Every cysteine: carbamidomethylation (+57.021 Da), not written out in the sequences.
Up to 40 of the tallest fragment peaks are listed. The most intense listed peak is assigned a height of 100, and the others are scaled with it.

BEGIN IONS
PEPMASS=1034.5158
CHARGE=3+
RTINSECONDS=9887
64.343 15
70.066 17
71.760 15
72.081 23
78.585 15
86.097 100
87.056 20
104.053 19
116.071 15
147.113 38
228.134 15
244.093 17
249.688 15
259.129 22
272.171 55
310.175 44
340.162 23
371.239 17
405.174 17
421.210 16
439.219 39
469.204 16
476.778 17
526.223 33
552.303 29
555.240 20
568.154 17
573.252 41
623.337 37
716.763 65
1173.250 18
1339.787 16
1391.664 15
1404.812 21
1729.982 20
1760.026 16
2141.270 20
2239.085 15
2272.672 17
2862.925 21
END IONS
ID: ETDQVLGCHIIGPNAGEMIASATLALEYK (confidence 0.60)
Observed mass: 3100.526 Da
Peak labels:
ion	m/z
Imm-P	70.066
Imm-V	72.081
Imm-L/I	86.097
Imm-N	87.056
Imm-M	104.053
y1	147.113
int QV	228.134
int DQ	244.093
y2	310.175
int GPNA	340.162
y3-H2O	421.210
y3	439.219
int PNAGE	469.204
y4	552.303
b5-H2O	555.240
b5	573.252
y5	623.337

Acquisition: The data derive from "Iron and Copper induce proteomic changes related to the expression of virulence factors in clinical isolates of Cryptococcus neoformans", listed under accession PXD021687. The sample was prepared from Cryptococcus neoformans VNI. Sample conditions: strain: clinical isolate 2807 (VNI); material: cytoplasmic protein extract of yeast cells; medium: minimal medium. The enzyme used for digestion was trypsin. Spectra from Q Exactive HF.